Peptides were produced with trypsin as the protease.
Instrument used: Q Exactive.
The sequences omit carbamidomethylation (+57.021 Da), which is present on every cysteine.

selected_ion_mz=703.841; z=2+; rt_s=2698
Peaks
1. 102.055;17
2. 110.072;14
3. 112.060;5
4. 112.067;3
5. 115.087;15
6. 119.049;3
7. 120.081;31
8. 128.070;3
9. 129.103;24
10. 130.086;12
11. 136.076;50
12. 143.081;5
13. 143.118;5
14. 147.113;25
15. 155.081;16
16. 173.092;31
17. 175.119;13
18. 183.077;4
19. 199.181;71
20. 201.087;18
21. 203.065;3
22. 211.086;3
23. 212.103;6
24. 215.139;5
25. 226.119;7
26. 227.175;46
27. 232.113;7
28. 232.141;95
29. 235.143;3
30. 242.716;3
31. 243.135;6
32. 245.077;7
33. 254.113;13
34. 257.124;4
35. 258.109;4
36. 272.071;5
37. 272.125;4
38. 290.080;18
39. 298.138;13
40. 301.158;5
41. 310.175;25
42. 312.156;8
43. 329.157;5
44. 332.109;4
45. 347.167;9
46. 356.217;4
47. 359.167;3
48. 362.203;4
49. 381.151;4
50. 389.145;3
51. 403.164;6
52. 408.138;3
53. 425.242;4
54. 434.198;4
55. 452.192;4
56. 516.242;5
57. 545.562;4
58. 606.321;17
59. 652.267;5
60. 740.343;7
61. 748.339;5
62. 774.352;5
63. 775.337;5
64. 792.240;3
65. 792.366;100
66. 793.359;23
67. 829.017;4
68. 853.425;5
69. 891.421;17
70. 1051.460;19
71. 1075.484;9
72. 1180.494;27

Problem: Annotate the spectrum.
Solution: 175.119 y(1), 232.141 y(2), 347.167 y(3), 434.198 y(4), 792.366 y(7), 891.421 y(8), 1051.460 y(9), 1180.494 y(10), 227.175 b(2), 356.217 b(3), 516.242 b(4), 329.157 y(3)-H2O, 774.352 y(7)-H2O, 775.337 y(7)-NH3, 199.181 a(2), 203.065 internal SN[+0.9840], 212.103 internal PN, 215.139 internal IE-CO, 243.135 internal IE, 272.071 internal EC-H2O, 290.080 internal EC, 389.145 internal ECV, 403.164 internal IEC, 102.055 imm(E), 120.081 imm(F)

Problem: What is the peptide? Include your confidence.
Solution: IIECVPNFSN[+0.9840]GR, 99%

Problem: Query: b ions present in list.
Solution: b2, b3 and b4.

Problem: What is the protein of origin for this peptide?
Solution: glutamate formimidoyltransferase (TPE_0827, S5ZYW3, Treponema pedis), residues 4 to 15.

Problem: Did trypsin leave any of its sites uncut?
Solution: No missed cleavages.